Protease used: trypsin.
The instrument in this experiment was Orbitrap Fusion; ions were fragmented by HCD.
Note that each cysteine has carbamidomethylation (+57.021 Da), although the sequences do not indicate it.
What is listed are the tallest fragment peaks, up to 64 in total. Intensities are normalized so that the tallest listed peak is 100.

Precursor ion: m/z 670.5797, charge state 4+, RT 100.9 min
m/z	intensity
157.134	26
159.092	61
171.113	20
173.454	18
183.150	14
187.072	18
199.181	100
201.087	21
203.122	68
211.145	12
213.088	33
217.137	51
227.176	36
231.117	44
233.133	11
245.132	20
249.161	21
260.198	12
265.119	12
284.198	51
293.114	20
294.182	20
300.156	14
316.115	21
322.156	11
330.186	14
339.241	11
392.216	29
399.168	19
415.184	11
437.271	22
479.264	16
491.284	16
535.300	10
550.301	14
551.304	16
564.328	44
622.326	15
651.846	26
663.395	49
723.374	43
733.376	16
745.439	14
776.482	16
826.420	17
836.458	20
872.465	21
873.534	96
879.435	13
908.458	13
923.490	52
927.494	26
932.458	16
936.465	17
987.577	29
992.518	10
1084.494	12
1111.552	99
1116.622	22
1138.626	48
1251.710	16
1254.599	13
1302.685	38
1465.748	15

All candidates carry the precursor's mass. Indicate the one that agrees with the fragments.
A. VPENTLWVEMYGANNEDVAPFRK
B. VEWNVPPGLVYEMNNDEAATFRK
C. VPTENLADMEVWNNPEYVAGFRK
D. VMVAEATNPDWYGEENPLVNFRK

Best fit: D

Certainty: 0.99
Marked peaks:
m/z 564.328: y4
m/z 663.395: y5
m/z 776.482: y6
m/z 873.534: y7
m/z 437.271: y7++
m/z 987.577: y8
m/z 1116.622: y9
m/z 1302.685: y11
m/z 651.846: y11++
m/z 1465.748: y12
m/z 733.376: y12++
m/z 826.420: y13++
m/z 932.458: y15++
m/z 231.117: b2
m/z 330.186: b3
m/z 550.301: y9-NH3++
m/z 203.122: a2
m/z 300.156: internal VAE
m/z 316.115: internal GEE
m/z 399.168: internal PDW
m/z 159.092: immonium W
Likely interfering peptide: LLGMSITMVSSAK (2+, m/z 669.36): b2 227.176, b3 284.198, y4 392.216, y5 491.284, y6 622.326, y7 723.374, y8 836.458, y9 923.490, y11 1111.552